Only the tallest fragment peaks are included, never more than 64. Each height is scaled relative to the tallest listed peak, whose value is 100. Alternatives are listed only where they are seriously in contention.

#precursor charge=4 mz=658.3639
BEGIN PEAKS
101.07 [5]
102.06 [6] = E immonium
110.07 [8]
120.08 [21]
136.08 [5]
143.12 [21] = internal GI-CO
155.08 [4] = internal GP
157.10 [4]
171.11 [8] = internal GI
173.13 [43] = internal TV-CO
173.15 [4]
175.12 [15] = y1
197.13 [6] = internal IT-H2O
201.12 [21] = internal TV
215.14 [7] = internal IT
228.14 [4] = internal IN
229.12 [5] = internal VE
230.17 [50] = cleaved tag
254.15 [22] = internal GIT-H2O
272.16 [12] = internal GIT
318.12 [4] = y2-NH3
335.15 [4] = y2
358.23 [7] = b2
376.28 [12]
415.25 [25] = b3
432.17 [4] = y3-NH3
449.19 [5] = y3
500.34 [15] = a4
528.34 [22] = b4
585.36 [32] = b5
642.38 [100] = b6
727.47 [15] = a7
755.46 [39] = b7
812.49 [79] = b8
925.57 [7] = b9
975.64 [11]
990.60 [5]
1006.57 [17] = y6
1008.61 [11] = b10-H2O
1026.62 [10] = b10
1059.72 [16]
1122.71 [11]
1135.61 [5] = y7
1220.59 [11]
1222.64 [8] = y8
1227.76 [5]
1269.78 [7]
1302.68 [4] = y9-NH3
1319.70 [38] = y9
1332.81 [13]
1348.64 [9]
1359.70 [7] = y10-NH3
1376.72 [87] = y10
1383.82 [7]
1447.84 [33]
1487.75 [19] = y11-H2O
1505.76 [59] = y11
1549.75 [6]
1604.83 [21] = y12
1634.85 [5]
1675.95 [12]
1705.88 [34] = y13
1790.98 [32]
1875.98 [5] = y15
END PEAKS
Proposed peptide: (+229.16)-GAGIGGLGITVEGPSESK(+229.16)INC(+57.02)R, probability 0.99
PTMs: a TMT 6/10/11-plex tag on the N-terminus, a TMT 6/10/11-plex tag on K18 and carbamidomethylation on C21 | Precursor error: +0.1 ppm | Backbone bonds with an ion: 18 of 21 | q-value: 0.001 | Observed mass: 2629.426 Da

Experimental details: The sample is from Homo sapiens. Recorded for this sample: strain: iPSC line with NKX2-1 GFP and SFTPC tdTomato reporters; material: iPSC-derived alveolar epithelial type 2 cells; genotype: doxycycline-inducible KRAS G12D in AAVS1; extract: whole proteome; tmt mix: doxycycline vs vehicle. Proteins were digested with trypsin. The data come from Q Exactive HF-X. These are deconvoluted peaks, so an ion of higher charge, the precursor included, can appear at its 1+ m/z.